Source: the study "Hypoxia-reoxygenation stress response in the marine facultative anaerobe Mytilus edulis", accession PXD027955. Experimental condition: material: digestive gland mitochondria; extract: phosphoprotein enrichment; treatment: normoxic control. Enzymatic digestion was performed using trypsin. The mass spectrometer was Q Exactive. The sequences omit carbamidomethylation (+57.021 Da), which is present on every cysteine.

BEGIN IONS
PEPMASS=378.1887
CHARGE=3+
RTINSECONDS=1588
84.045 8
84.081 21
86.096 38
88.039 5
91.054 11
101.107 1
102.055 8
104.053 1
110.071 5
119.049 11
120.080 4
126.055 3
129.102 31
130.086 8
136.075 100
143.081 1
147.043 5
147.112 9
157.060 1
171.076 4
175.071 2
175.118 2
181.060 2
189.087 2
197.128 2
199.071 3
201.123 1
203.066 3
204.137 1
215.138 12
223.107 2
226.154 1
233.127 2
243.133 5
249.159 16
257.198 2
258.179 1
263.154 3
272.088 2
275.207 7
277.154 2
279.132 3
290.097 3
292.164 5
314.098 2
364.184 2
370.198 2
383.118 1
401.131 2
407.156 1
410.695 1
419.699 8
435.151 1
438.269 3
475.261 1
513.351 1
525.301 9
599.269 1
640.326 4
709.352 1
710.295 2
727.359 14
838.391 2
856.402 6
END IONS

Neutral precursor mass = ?
1131.544 Da, where the mass equals 3 times (m/z − 1.00728).

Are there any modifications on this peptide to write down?
Modifications to report: none.

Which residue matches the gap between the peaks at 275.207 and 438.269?
Delta = 163.062; match: tyrosine (Y) (residue mass 163.063).

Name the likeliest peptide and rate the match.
{"YLESDSYKK": 0.99}

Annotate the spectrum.
- y1, 147.112
- y2, 275.207
- y3, 438.269
- y4, 525.301
- y4++, 263.154
- y5, 640.326
- y6, 727.359
- y6++, 364.184
- y7, 856.402
- b2, 277.154
- y1-H2O, 129.102
- y1-NH3, 130.086
- y2-H2O, 257.198
- y2-NH3, 258.179
- y6-H2O, 709.352
- y7-H2O, 838.391
- y7-H2O++, 419.699
- a2, 249.159
- internal SD-CO, 175.071
- internal SD, 203.066
- internal LE-CO, 215.138
- internal LE, 243.133
- internal SDS-H2O, 272.088
- internal SDS, 290.097
- internal YK, 292.164
- imm E-H2O, 84.045
- imm K-NH3, 84.081
- imm L/I, 86.096
- imm D, 88.039
- imm K, 101.107
- imm E, 102.055
- imm Y, 136.075

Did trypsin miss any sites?
1 (after K8).

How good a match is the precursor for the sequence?
The calculated m/z is 378.1889, so the error is -0.5 ppm.